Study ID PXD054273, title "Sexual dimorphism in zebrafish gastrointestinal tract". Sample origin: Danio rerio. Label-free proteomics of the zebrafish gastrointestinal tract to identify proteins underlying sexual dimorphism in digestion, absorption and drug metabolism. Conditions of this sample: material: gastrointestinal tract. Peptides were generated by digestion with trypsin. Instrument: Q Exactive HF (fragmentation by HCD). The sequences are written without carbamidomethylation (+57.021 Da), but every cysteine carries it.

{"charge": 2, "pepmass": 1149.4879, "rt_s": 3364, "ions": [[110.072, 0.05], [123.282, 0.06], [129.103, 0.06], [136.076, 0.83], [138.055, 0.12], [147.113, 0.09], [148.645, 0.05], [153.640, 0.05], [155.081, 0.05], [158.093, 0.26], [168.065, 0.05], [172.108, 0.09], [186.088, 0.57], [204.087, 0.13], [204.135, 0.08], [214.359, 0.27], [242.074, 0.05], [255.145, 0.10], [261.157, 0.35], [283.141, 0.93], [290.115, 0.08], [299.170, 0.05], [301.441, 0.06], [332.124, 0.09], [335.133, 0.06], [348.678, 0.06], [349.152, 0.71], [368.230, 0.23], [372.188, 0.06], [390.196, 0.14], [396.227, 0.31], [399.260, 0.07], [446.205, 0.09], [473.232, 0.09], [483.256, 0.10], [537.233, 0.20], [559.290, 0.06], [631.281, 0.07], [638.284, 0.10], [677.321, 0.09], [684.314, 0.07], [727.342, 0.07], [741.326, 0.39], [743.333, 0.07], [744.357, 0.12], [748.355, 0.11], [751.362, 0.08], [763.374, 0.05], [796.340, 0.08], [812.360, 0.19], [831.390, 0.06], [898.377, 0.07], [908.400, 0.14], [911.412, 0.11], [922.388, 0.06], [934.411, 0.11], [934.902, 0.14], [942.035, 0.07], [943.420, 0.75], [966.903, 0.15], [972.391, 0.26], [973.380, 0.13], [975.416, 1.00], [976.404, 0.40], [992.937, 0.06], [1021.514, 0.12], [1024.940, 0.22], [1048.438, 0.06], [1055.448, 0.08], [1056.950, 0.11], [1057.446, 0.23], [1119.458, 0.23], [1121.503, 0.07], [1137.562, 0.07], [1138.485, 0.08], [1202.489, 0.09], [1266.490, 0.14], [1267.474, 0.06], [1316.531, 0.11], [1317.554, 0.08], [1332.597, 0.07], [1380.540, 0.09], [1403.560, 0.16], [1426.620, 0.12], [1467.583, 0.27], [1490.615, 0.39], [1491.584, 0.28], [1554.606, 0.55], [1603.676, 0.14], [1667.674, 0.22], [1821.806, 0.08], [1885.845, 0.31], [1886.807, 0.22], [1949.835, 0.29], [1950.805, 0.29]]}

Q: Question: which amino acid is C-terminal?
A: Lysine [K].

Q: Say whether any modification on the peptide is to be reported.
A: Yes. The peptide carries the following: oxidation on M11 and oxidation on M17.

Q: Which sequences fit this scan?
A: NAYPGQISSNM(ox)FCAGFM(ox)EGGK (high, 99%)

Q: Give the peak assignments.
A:
* 975.416 = y18++
* 283.141 = internal PGQ
* 136.076 = Imm-Y
* 943.420 = y18-CH4SO++
* 349.152 = b3
* 186.088 = b2
* 1554.606 = y14
* 1490.615 = y14-CH4SO
* 741.326 = y7
* 261.157 = y3
* 396.227 = internal PGQI
* 1949.835 = y18
* 1467.583 = y13
* 158.093 = a2
* 972.391 = y9
* 1057.446 = y19++ M+1
* 1119.458 = y10
* 1667.674 = y15
* 537.233 = y5
* 812.360 = y8
* 966.903 = y18-NH3++
* 390.196 = y4
* 1266.490 = y11
* 908.400 = y9-CH4SO
* 1056.950 = y19++
* 483.256 = internal PGQIS
* 1380.540 = y12
* 332.124 = b3-NH3
* 446.205 = b4
* 677.321 = y7-CH4SO
* 147.113 = y1
* 204.135 = y2
* 631.281 = b6
* 898.377 = y16++
* 727.342 = b7-NH3
* 372.188 = y4-H2O
* 1048.438 = y19-NH3++
* 831.390 = b8
* 129.103 = y1-H2O
* 299.170 = internal GQI
* 155.081 = internal PG

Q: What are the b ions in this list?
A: b2, b3, b4, b6 and b8.

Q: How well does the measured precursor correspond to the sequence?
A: Calculated m/z: 1149.4848; error: +2.7 ppm.

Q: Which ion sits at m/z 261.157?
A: Identity of m/z 261.157: y3 - the last 3 residues (GGK), charge 1+.

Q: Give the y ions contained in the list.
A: y1, y2, y3, y4, y5, y7, y8, y9, y10, y11, y12, y13, y14, y15, y16, y18 and y19.